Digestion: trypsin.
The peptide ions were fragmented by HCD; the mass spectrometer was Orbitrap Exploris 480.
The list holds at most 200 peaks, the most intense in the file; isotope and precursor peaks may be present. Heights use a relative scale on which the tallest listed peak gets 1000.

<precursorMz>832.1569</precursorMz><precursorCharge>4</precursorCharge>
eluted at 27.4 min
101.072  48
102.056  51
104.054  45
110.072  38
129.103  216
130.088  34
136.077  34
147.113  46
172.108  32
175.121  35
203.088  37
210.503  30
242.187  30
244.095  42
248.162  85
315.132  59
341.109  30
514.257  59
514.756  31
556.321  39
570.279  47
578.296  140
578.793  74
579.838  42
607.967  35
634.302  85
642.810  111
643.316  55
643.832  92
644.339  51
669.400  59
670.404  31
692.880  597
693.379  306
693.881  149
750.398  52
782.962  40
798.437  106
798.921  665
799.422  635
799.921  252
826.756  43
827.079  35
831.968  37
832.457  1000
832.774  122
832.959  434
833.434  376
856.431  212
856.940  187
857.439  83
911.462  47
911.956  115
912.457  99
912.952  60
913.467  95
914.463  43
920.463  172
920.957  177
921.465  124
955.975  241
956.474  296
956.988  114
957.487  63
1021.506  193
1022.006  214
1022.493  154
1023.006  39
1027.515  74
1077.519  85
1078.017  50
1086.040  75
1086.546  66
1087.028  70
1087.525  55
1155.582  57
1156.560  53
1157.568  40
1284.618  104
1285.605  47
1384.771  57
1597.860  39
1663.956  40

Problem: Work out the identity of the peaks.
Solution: 798.921 -> y14++ | 799.422 -> y14++ isotope | 692.880 -> y12++ | 693.379 -> y12++ isotope | 956.474 -> y17++ isotope | 799.921 -> y14++ 2nd isotope | 955.975 -> y17++ | 129.103 -> y1-H2O | 1022.006 -> y18++ isotope | 856.431 -> y15++ | 1021.506 -> y18++ | 856.940 -> y15++ isotope | 920.957 -> y16++ isotope | 920.463 -> y16++ | 693.881 -> y12++ 2nd isotope | 578.296 -> b10++ | 921.465 -> y16++ 2nd isotope | 911.956 -> y16-NH3++ | 642.810 -> b11++ | 798.437 -> b7 | 1284.618 -> b11 | 912.457 -> y16-NH3++ isotope | 248.162 -> y2 | 1077.519 -> y19-NH3++ | 634.302 -> b11-NH3++ | 857.439 -> y15++ 2nd isotope | 1086.040 -> y19++ | 1027.515 -> b9 | 578.793 -> b10++ isotope | 1086.546 -> y19++ isotope | 912.952 -> y16-NH3++ 2nd isotope | 669.400 -> b6 | 315.132 -> internal AQD | 514.257 -> b9++ | 1384.771 -> y12 | 1155.582 -> b10 | 643.316 -> b11++ isotope | 750.398 -> y13++ | 102.056 -> immonium E | 1078.017 -> y19-NH3++ isotope | 101.072 -> immonium Q | 911.462 -> y16-H2O++ | 147.113 -> y1 | 104.054 -> immonium M | 579.838 -> y10++ | 244.095 -> internal QD | 556.321 -> b5 | 203.088 -> internal MA | 130.088 -> y1-NH3 | 514.756 -> b9++ isotope | 670.404 -> b6 isotope | 242.187 -> b2

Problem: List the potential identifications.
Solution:
1. KIAQDLEDNQEMAQDPDPEIRELAQAETK	0.99